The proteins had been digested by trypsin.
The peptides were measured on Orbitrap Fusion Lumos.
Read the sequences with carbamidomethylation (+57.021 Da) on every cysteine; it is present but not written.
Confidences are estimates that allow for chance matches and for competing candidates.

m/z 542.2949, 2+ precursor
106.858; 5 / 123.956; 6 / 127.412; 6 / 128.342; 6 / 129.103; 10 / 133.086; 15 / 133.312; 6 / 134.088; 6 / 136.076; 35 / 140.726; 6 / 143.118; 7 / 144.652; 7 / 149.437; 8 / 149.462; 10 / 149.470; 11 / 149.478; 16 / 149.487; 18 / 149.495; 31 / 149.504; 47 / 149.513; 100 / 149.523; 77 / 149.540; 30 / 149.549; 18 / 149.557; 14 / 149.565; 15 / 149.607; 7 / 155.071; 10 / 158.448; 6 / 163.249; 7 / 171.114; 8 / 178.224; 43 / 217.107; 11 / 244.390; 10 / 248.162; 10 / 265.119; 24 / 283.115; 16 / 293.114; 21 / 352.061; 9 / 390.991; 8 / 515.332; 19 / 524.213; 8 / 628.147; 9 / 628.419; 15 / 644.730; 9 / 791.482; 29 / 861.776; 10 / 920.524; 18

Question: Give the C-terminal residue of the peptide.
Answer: It is arginine (R).

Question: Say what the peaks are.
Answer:
515.332: y4
628.419: y5
791.482: y6
920.524: y7
293.114: b2
265.119: a2
136.076: immonium Y

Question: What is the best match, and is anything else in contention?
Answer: YEYINIIR
ID confidence: 0.99
Other contenders: none found